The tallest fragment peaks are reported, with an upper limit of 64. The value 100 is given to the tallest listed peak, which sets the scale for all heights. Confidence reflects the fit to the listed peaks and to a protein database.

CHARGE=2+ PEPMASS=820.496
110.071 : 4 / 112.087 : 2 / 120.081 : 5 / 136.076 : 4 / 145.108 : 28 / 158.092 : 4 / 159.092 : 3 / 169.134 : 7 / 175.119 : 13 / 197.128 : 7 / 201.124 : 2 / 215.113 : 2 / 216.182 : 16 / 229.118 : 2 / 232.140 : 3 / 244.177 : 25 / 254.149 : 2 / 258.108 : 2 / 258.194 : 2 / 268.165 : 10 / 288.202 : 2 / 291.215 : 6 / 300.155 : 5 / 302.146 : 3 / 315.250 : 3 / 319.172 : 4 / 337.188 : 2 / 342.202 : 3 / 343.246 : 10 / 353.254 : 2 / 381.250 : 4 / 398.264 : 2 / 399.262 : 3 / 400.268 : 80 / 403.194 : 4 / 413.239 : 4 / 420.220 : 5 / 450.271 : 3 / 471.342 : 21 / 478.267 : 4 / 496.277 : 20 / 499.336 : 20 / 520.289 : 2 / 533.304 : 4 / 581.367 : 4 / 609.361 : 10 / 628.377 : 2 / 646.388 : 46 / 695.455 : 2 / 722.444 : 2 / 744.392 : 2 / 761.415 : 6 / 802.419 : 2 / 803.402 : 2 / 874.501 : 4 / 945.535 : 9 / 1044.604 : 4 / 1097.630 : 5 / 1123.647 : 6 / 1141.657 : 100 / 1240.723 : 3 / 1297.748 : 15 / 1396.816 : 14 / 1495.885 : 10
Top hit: [+144.1021]-VVGVPVALDLITSGR - high
Explained intensity: 88%
Bond coverage: 14 of 14
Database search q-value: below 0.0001
Protein match: Peroxisomal bifunctional enzyme (Ehhadh, Q9DBM2)
Location: 140-154
Measured neutral mass: 1638.977 Da
Residues the ladder does not order: none
Explained peaks:
| m/z | ion |
|---|---|
| 112.087 | Imm-R-NH3 |
| 145.108 | intact tag |
| 158.092 | y(1)-NH3 |
| 169.134 | internal VP-CO |
| 175.119 | y(1) |
| 197.128 | internal VP |
| 201.124 | internal LD-CO |
| 215.113 | y(2)-NH3 |
| 216.182 | a(1) |
| 229.118 | internal LD |
| 232.140 | y(2) |
| 244.177 | b(1) |
| 254.149 | internal GVP |
| 268.165 | internal PVA |
| 300.155 | internal ALD |
| 302.146 | y(3)-NH3 |
| 315.250 | a(2) |
| 319.172 | y(3) |
| 342.202 | internal LDL |
| 343.246 | b(2) |
| 381.250 | internal PVAL |
| 400.268 | b(3) |
| 403.194 | y(4)-NH3 |
| 413.239 | internal ALDL |
| 420.220 | y(4) |
| 471.342 | a(4) |
| 496.277 | internal PVALD |
| 499.336 | b(4) |
| 533.304 | y(5) |
| 609.361 | internal PVALDL |
| 628.377 | y(6)-H2O |
| 646.388 | y(6) |
| 695.455 | b(6) |
| 744.392 | y(7)-NH3 |
| 761.415 | y(7) |
| 874.501 | y(8) |
| 945.535 | y(9) |
| 1044.604 | y(10) |
| 1123.647 | y(11)-H2O |
| 1141.657 | y(11) |
| 1240.723 | y(12) |
| 1297.748 | y(13) |
| 1396.816 | y(14) |

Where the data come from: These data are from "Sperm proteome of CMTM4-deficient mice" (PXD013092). Sample organism: Mus musculus. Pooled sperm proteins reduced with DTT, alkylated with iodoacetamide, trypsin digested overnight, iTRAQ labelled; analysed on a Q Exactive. The sample: material: sperm; itraq mix: Cmtm4 knockout and wild type. Proteins were subjected to digestion with trypsin. Tandem mass spectra were obtained on Q Exactive.